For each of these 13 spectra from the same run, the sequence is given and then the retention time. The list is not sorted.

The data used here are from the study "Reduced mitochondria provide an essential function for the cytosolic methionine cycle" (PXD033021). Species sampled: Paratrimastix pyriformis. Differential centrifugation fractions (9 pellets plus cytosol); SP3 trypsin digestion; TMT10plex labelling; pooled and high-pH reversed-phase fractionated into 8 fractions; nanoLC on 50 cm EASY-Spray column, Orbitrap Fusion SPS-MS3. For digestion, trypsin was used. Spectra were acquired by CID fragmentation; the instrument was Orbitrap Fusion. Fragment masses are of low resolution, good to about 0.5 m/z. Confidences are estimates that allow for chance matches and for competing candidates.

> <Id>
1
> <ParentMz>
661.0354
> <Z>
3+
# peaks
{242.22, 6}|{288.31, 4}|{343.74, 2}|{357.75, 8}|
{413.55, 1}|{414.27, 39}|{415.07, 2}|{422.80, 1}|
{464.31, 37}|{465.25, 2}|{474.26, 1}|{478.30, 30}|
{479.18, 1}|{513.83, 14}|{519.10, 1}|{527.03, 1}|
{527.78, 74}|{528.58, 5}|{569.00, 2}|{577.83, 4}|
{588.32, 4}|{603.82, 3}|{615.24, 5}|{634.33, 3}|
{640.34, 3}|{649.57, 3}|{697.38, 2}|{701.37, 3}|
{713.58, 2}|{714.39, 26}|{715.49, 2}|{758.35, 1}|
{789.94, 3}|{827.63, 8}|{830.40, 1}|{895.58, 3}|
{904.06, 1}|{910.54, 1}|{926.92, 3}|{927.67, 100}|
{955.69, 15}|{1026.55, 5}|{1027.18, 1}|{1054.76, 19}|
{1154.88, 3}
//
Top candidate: [TMT6plex]-AAQDVLQVPELNADLR [0.99]
Ions assigned: y(2) at 288.31, y(5) at 588.32, y(6) at 701.37, y(8) at 927.67, y(8) 2+ at 464.31, y(9) at 1026.55, y(9) 2+ at 513.83, y(10) at 1154.88, y(10) 2+ at 577.83, y(11) 2+ at 634.33, b(4) at 615.24, b(5) at 714.39, b(6) at 827.63, b(6) 2+ at 414.27, b(7) at 955.69, b(7) 2+ at 478.30, b(8) at 1054.76, b(8) 2+ at 527.78, b(13) 2+ at 789.94, b(5) 13C at 715.49
Recorded at 123.7 min

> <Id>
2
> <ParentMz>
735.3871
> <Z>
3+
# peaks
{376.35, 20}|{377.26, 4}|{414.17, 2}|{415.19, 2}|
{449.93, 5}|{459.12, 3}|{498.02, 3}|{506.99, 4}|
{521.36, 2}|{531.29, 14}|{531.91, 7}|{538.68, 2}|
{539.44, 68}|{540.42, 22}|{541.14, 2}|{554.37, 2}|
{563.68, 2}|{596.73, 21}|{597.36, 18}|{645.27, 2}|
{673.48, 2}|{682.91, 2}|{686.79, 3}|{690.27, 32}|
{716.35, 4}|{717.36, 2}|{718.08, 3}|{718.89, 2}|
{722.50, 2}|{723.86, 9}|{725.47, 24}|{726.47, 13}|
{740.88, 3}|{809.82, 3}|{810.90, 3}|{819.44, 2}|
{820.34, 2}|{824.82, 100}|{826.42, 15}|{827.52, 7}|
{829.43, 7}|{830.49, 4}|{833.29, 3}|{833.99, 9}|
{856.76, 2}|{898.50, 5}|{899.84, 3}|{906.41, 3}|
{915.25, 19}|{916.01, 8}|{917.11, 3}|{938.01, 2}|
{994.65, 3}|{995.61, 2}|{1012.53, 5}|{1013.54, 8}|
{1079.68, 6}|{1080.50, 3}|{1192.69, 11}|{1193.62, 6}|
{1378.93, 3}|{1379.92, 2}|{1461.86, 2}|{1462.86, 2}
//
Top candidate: [TMT6plex]-NDDAALSYLWTWYK[TMT6plex] [0.99]
Ions assigned: y(1) at 376.35, y(2) at 539.44, y(3) at 725.47, y(4) at 826.42, y(5) at 1012.53, y(5) 2+ at 506.99, b(4) at 645.27, b(5) at 716.35, b(6) at 829.43, b(8) at 1079.68, b(9) at 1192.69, b(9) 2+ at 596.73, b(10) at 1378.93, b(10) 2+ at 690.27, b(13) 2+ at 915.25, y(5)-H2O at 994.65, b(7)-H2O at 898.50, b(7)-H2O 2+ at 449.93, b(8)-H2O 2+ at 531.29, b(12)-H2O 2+ at 824.82, y(1) 13C at 377.26, b(5) 13C at 717.36, y(3) 13C at 726.47, y(4) 13C at 827.52, b(6) 13C at 830.49, b(8) 13C at 1080.50, b(9) 13C at 1193.62, b(10) 13C at 1379.92
Recorded at 159.1 min

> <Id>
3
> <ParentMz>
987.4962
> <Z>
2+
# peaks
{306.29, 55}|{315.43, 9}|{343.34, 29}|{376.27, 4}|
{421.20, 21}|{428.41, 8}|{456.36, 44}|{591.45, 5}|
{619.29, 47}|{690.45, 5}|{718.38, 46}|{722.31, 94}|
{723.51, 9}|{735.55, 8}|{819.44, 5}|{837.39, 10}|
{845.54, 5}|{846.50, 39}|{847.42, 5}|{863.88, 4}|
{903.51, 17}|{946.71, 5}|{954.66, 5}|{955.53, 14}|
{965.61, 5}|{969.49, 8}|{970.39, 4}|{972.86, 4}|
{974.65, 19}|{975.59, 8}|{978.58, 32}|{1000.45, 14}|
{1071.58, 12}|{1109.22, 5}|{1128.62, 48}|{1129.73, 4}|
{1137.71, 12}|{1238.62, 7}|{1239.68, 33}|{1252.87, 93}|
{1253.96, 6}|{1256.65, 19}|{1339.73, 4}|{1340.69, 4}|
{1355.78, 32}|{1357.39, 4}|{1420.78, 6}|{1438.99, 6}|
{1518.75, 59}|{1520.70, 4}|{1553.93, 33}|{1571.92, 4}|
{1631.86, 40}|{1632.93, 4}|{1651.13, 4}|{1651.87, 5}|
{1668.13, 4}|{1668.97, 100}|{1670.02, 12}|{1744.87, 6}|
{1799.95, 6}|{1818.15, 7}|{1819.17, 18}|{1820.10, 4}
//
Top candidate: [TMT6plex]-LIYVQGAYDSVDDMR [0.99]
Ions assigned: y(2) at 306.29, y(3) at 421.20, y(6) at 722.31, y(7) at 837.39, y(8) at 1000.45, y(9) at 1071.58, y(10) at 1128.62, y(11) at 1256.65, y(12) at 1355.78, y(13) at 1518.75, y(14) at 1631.86, b(1) at 343.34, b(2) at 456.36, b(3) at 619.29, b(4) at 718.38, b(5) at 846.50, b(6) at 903.51, b(7) at 974.65, b(8) at 1137.71, b(9) at 1252.87, b(10) at 1339.73, b(11) at 1438.99, b(12) at 1553.93, b(13) at 1668.97, b(14) at 1799.95, y(7)-H2O at 819.44, y(11)-H2O at 1238.62, b(11)-H2O at 1420.78, b(13)-NH3 at 1651.87, a(1) at 315.43, a(2) at 428.41, a(3) at 591.45, a(4) at 690.45, a(7) at 946.71, precursor-H2O 2+ at 978.58, y(6) 13C at 723.51, b(5) 13C at 847.42, b(7) 13C at 975.59, y(10) 13C at 1129.73, b(9) 13C at 1253.96, b(10) 13C at 1340.69, y(14) 13C at 1632.93, b(13) 13C at 1670.02
Recorded at 122.0 min

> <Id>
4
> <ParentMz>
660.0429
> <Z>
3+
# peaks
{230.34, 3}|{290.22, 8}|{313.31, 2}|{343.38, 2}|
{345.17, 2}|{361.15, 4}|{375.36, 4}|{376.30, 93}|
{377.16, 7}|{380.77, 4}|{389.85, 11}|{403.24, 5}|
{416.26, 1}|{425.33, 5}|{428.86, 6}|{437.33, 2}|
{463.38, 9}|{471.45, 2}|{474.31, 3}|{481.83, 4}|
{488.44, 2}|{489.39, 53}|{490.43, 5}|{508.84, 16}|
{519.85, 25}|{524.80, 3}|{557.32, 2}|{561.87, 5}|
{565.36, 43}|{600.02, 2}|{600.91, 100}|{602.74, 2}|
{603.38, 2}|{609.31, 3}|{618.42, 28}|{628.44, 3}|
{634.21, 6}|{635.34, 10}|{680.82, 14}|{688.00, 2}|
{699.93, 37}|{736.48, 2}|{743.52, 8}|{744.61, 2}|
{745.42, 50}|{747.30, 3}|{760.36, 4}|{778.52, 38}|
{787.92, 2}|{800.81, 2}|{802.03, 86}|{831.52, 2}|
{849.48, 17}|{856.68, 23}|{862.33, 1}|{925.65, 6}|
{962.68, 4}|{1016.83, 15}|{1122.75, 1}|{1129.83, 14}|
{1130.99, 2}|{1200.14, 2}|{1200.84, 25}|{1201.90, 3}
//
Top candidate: [TMT6plex]-LTLADIC[Carbamidomethyl]LAC[Carbamidomethyl]ELK[TMT6plex] [0.99]
Ions assigned: y(1) at 376.30, y(2) at 489.39, y(4) at 778.52, y(4) 2+ at 389.85, y(5) at 849.48, y(5) 2+ at 425.33, y(6) at 962.68, y(6) 2+ at 481.83, y(7) at 1122.75, y(7) 2+ at 561.87, b(1) at 343.38, b(3) at 557.32, b(4) at 628.44, b(5) at 743.52, b(6) at 856.68, b(6) 2+ at 428.86, b(7) at 1016.83, b(7) 2+ at 508.84, b(8) at 1129.83, b(8) 2+ at 565.36, b(9) at 1200.84, b(9) 2+ at 600.91, b(10) 2+ at 680.82, b(11) 2+ at 745.42, b(12) 2+ at 802.03, y(3) or y(8) 2+ at 618.42, y(1) 13C at 377.16, y(2) 13C at 490.43, b(5) 13C at 744.61, b(8) 13C at 1130.99, b(9) 13C at 1201.90
Recorded at 144.3 min

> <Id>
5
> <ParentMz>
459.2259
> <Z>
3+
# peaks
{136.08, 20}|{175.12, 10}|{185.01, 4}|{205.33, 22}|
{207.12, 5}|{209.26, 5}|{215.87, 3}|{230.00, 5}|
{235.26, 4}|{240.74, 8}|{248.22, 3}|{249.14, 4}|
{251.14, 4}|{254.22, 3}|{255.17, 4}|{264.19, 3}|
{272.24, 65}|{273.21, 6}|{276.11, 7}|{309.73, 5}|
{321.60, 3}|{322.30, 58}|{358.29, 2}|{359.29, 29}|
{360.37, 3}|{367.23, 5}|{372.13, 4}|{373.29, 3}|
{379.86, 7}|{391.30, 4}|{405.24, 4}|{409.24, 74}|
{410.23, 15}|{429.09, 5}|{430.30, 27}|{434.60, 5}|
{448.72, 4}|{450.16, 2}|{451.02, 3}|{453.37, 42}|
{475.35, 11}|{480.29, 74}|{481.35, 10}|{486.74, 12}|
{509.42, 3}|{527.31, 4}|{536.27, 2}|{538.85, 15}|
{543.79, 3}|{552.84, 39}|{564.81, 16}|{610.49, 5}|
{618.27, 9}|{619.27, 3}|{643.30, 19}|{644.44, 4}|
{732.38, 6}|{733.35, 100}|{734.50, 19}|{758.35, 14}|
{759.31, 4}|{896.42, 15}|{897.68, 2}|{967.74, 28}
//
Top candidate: [TMT6plex]-EVC[Carbamidomethyl]DYAHPR [0.99]
Ions assigned: y(1) at 175.12, y(2) at 272.24, y(3) at 409.24, y(3) 2+ at 205.33, y(4) at 480.29, y(4) 2+ at 240.74, y(5) at 643.30, y(5) 2+ at 322.30, y(6) at 758.35, y(6) 2+ at 379.86, y(8) 2+ at 509.42, b(1) at 359.29, b(3) at 618.27, b(4) at 733.35, b(4) 2+ at 367.23, b(5) at 896.42, b(5) 2+ at 448.72, b(7) 2+ at 552.84, y(2)-H2O at 254.22, y(2)-NH3 at 255.17, b(6)-H2O 2+ at 475.35, a(2) at 430.30, precursor-H2O 3+ at 453.37, immonium Y at 136.08, b(1) 13C at 360.37, y(3) 13C at 410.23, y(4) 13C at 481.35, b(3) 13C at 619.27, y(5) 13C at 644.44, b(4) 13C at 734.50, y(6) 13C at 759.31
Recorded at 46.1 min

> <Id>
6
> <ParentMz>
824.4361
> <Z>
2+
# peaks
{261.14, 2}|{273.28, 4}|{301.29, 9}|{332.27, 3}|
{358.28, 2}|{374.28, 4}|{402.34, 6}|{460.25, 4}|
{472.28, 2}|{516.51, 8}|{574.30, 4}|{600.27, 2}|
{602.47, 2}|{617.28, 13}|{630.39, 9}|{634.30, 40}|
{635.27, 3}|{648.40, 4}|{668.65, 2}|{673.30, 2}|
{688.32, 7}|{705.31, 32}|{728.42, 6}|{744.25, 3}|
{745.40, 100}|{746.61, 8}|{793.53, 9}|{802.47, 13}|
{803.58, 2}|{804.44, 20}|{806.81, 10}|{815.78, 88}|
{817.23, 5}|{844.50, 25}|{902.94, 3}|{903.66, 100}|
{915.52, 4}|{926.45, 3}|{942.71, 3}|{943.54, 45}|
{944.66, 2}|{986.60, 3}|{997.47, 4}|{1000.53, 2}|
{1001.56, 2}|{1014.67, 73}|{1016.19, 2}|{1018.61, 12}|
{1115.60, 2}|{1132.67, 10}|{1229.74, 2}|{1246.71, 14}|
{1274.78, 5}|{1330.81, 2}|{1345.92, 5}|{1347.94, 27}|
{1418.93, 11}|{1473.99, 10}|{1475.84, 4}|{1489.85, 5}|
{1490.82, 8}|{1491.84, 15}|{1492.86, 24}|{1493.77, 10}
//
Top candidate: [TMT6plex]-ATNNDVVAPYAQR [0.99]
Ions assigned: y(5) at 634.30, y(6) at 705.31, y(7) at 804.44, y(8) at 903.66, y(9) at 1018.61, y(10) at 1132.67, y(11) at 1246.71, b(1) at 301.29, b(2) at 402.34, b(3) at 516.51, b(4) at 630.39, b(5) at 745.40, b(6) at 844.50, b(7) at 943.54, b(8) at 1014.67, b(10) at 1274.78, b(12) at 1473.99, y(5)-NH3 at 617.28, y(6)-NH3 at 688.32, y(9)-H2O at 1000.53, y(10)-NH3 at 1115.60, y(11)-NH3 at 1229.74, y(12)-NH3 at 1330.81, b(5)-NH3 at 728.42, a(1) at 273.28, a(4) at 602.47, a(7) at 915.52, a(8) at 986.60, precursor-H2O 2+ at 815.78, y(5) 13C at 635.27, b(7) 13C at 944.66
Recorded at 66.8 min

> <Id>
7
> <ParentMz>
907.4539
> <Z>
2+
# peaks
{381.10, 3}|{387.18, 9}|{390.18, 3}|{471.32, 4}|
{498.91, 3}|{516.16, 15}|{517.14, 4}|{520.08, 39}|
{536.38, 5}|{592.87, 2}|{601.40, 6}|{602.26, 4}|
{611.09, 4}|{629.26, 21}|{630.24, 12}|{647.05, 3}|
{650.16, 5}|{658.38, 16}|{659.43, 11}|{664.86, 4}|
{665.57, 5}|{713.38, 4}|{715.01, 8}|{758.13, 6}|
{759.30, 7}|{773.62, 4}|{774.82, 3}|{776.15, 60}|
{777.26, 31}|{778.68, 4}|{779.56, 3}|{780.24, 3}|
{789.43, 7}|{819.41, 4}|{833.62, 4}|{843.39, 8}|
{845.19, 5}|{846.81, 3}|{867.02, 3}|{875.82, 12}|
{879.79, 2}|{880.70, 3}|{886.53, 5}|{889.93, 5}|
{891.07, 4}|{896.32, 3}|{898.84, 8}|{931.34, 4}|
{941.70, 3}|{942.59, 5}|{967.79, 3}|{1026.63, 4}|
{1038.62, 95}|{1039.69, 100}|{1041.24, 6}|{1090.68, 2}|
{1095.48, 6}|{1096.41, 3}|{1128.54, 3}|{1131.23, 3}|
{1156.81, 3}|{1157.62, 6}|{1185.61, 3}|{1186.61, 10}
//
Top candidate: [Acetyl]-SEGAELM[Oxidation]PPWGPQK[TMT6plex] [0.99]
Ions assigned: y(3) at 601.40, y(4) at 658.38, y(7) at 1038.62, y(7) 2+ at 520.08, y(8) at 1185.61, y(13) 2+ at 843.39, b(4) at 387.18, b(5) at 516.16, b(6) at 629.26, b(7) at 776.15, a(10) at 1128.54, b(5) 13C at 517.14, b(7) 13C at 777.26
Recorded at 120.9 min

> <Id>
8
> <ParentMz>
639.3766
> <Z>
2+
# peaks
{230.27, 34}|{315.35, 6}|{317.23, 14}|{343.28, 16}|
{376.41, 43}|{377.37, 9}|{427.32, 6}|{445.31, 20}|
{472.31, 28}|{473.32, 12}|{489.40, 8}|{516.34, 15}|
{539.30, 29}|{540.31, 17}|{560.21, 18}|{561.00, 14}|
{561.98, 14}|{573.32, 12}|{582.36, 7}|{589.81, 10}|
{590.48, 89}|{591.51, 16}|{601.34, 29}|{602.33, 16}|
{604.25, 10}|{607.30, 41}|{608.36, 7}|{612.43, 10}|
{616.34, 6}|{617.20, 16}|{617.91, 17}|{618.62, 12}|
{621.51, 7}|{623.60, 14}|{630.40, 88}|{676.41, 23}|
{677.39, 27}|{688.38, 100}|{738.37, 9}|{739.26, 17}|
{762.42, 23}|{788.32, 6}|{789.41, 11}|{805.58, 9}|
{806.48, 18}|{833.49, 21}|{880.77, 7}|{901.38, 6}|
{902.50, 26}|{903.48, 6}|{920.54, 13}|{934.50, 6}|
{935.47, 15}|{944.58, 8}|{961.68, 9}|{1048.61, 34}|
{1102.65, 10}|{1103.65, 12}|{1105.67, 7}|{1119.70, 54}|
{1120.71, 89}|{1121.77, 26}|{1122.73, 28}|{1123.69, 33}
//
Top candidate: [TMT6plex]-SQAGDTLK[TMT6plex] [0.99]
Ions assigned: y(1) at 376.41, y(2) at 489.40, y(3) at 590.48, y(5) at 762.42, y(6) at 833.49, y(7) at 961.68, b(1) at 317.23, b(2) at 445.31, b(3) at 516.34, b(4) at 573.32, b(5) at 688.38, b(6) at 789.41, b(7) at 902.50, y(7)-NH3 at 944.58, b(2)-H2O at 427.32, y(2)-NH3 or y(7)-H2O 2+ at 472.31, precursor-H2O 2+ at 630.40, y(1) 13C at 377.37, y(3) 13C at 591.51, b(7) 13C at 903.48
Recorded at 53.5 min

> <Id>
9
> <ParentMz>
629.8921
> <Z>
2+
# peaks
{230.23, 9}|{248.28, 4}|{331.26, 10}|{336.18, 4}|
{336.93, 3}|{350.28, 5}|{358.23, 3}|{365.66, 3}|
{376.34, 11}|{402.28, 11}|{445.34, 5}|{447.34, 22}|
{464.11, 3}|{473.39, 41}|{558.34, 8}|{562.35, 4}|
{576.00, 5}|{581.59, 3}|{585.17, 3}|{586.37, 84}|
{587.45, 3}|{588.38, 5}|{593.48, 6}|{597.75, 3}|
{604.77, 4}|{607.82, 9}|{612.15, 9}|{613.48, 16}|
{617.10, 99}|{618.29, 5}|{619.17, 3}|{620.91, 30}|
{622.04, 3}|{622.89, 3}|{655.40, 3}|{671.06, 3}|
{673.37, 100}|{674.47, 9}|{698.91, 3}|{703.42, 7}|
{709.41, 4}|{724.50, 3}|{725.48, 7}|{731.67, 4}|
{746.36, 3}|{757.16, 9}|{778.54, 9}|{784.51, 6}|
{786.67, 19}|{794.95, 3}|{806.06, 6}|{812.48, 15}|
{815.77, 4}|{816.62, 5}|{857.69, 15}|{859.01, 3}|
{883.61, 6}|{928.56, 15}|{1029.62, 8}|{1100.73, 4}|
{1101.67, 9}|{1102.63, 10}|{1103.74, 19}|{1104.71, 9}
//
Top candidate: [TMT6plex]-TAALPEAK[TMT6plex] [0.99]
Ions assigned: y(1) at 376.34, y(2) at 447.34, y(4) at 673.37, y(5) at 786.67, y(6) at 857.69, y(7) at 928.56, b(1) at 331.26, b(2) at 402.28, b(3) at 473.39, b(4) at 586.37, b(6) at 812.48, b(7) at 883.61, y(1)-H2O at 358.23, y(3)-H2O at 558.34, a(3) at 445.34, a(6) at 784.51, precursor-H2O 2+ at 620.91, b(4) 13C at 587.45, y(4) 13C at 674.47
Recorded at 70.1 min

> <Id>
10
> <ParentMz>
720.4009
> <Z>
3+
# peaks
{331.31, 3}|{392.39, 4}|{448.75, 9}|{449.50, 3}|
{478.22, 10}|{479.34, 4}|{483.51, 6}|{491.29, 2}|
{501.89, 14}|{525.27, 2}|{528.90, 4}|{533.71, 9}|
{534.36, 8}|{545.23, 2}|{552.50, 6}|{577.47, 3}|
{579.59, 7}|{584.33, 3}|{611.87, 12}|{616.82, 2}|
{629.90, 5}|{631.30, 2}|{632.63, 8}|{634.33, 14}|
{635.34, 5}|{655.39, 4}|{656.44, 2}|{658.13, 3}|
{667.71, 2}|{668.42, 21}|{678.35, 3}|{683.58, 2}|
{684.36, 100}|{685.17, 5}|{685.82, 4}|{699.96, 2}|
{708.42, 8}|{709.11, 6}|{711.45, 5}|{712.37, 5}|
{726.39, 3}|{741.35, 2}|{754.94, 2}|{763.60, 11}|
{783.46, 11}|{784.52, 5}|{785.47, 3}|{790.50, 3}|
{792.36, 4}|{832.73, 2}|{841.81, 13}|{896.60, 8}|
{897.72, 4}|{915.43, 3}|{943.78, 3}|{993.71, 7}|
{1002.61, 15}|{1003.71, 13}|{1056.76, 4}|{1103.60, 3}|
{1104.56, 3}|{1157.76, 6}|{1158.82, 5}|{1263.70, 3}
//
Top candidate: [TMT6plex]-ILQAAGLC[Carbamidomethyl]TPDGVGVFGVR [0.99]
Ions assigned: y(3) at 331.31, y(4) at 478.22, y(5) at 577.47, y(6) at 634.33, y(8) at 790.50, y(10) at 1002.61, y(10) 2+ at 501.89, y(11) at 1103.60, y(11) 2+ at 552.50, y(12) at 1263.70, b(3) at 584.33, b(4) at 655.39, b(5) at 726.39, b(6) at 783.46, b(7) at 896.60, b(7) 2+ at 448.75, b(9) at 1157.76, b(13) 2+ at 763.60, b(15) 2+ at 841.81, y(4) 13C at 479.34, y(6) 13C at 635.34, b(6) 13C at 784.52, b(7) 13C at 897.72, b(9) 13C at 1158.82
Recorded at 143.4 min

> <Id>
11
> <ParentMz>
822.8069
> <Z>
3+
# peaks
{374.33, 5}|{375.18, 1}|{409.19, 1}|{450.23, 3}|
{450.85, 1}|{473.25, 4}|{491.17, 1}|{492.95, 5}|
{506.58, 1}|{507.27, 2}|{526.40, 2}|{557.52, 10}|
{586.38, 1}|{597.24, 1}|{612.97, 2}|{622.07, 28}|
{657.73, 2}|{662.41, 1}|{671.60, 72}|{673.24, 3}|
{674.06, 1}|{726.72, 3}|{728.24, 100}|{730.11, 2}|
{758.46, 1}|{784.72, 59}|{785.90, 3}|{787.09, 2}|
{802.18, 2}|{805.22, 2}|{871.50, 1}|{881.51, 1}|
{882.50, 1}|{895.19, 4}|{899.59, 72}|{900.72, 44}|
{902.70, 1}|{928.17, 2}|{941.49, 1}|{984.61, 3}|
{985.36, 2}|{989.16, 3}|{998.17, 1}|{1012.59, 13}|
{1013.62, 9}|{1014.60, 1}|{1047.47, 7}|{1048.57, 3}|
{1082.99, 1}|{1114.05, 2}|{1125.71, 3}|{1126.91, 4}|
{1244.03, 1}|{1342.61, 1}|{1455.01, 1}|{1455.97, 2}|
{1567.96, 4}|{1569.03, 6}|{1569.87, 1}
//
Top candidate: [TMT6plex]-GLTEQLLEEVLLPESLVAQR [0.99]
Ions assigned: y(3) at 374.33, y(4) at 473.25, y(8) at 899.59, y(8) 2+ at 450.23, y(9) at 1012.59, y(10) at 1125.71, b(7) at 984.61, b(7) 2+ at 492.95, b(8) 2+ at 557.52, b(9) 2+ at 622.07, b(10) 2+ at 671.60, b(11) 2+ at 728.24, b(12) at 1567.96, b(12) 2+ at 784.72, y(3) 13C at 375.18, y(8) 13C at 900.72, y(9) 13C at 1013.62
Recorded at 182.4 min

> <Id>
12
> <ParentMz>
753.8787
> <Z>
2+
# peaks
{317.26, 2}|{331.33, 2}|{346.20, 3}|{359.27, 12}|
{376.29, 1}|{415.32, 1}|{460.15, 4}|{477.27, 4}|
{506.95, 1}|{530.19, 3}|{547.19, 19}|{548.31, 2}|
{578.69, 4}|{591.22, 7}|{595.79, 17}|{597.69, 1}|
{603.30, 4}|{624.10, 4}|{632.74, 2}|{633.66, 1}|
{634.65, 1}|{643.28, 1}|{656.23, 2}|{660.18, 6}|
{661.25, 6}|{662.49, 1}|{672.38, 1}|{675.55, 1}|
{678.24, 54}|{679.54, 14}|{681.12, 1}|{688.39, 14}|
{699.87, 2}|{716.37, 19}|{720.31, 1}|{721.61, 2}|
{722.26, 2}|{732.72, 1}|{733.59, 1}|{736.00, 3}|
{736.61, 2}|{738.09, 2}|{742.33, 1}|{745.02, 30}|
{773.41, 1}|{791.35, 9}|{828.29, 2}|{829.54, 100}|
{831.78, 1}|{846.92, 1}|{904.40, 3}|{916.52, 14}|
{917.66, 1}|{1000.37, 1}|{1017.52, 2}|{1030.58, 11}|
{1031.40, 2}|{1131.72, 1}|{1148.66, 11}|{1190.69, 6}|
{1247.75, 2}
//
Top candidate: [TMT6plex]-EPM[Oxidation]IISNC[Carbamidomethyl]GQL [0.99]
Ions assigned: y(4) at 477.27, y(5) at 591.22, y(6) at 678.24, y(7) at 791.35, y(8) at 904.40, y(10) at 1148.66, b(1) at 359.27, b(3) at 603.30, b(4) at 716.37, b(5) at 829.54, b(6) at 916.52, b(7) at 1030.58, b(8) at 1190.69, y(4)-NH3 at 460.15, a(4) at 688.39, precursor-H2O 2+ at 745.02, b(6) 13C at 917.66, b(7) 13C at 1031.40
Recorded at 107.1 min

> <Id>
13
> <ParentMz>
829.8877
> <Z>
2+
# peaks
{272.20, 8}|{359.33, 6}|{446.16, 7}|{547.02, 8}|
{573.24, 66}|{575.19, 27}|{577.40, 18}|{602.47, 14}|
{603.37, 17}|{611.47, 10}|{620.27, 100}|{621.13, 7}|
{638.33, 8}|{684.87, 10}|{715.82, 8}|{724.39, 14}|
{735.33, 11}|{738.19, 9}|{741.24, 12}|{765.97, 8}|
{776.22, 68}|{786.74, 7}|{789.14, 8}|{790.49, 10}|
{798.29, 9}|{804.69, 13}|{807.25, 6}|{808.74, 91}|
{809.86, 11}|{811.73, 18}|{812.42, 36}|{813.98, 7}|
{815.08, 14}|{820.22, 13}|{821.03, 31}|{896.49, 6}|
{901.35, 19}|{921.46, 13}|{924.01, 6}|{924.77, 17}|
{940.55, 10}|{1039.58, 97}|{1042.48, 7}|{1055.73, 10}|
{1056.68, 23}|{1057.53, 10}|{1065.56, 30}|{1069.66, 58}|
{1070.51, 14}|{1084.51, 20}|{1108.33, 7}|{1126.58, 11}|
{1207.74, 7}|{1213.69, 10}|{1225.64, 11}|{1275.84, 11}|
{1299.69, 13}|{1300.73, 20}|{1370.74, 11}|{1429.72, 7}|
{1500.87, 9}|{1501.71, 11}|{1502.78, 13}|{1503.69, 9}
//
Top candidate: [TMT6plex]-ESEYWDSVQMR [0.99]
Ions assigned: y(5) at 620.27, y(6) at 735.33, y(7) at 921.46, y(8) at 1084.51, y(9) at 1213.69, y(10) at 1300.73, b(1) at 359.33, b(2) at 446.16, b(3) at 575.19, b(4) at 738.19, b(6) at 1039.58, b(7) at 1126.58, b(8) at 1225.64, y(5)-NH3 at 603.37, b(7)-H2O at 1108.33, b(8)-H2O at 1207.74, a(5) at 896.49, precursor-H2O 2+ at 821.03, y(5) 13C at 621.13
Recorded at 91.6 min